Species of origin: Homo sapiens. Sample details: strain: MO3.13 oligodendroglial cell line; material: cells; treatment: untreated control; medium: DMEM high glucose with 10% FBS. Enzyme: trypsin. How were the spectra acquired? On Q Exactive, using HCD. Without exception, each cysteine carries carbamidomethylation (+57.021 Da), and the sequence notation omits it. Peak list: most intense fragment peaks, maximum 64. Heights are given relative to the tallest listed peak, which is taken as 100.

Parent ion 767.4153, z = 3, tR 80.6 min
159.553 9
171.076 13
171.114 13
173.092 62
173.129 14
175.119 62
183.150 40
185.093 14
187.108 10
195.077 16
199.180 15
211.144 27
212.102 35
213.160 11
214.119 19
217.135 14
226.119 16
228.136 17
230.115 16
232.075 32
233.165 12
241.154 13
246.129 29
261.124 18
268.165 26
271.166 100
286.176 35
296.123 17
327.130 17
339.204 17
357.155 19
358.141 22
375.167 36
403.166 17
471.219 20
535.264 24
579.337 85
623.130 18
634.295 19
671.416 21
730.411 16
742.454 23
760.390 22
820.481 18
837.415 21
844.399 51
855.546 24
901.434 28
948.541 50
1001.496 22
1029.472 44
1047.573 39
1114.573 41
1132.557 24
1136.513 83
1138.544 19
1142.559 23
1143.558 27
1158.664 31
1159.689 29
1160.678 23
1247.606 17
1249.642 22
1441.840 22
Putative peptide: RAPTCSLDGALPLGAQIPAVHR
Confidence: fairly confident, 90%
Calculated monoisotopic mass: 2299.2219 Da
Error: +0.9 ppm
Matched intensity: 27%
Cleavages seen: 7 of 21
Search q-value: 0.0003
Protein: FH1/FH2 domain-containing protein 1 (FHOD1, Q9Y613)
Precursor neutral mass: 2299.224 Da
Order not fixed by the main ion series: R1-D8, G9-A10, P12-L13, G14-A15, Q16-I17, P18-H21
Peak labels: 175.119 [y1] | 268.165 [internal PLG] | 339.204 [internal QIP] | 471.219 [b9-NH3^2+] | 579.337 [y5] | 820.481 [y7] | 901.434 [b8] | 948.541 [y9] | 1029.472 [b10] | 1114.573 [a11] | 1142.559 [b11] | 1143.558 [b11 isotope] | 1158.664 [y11]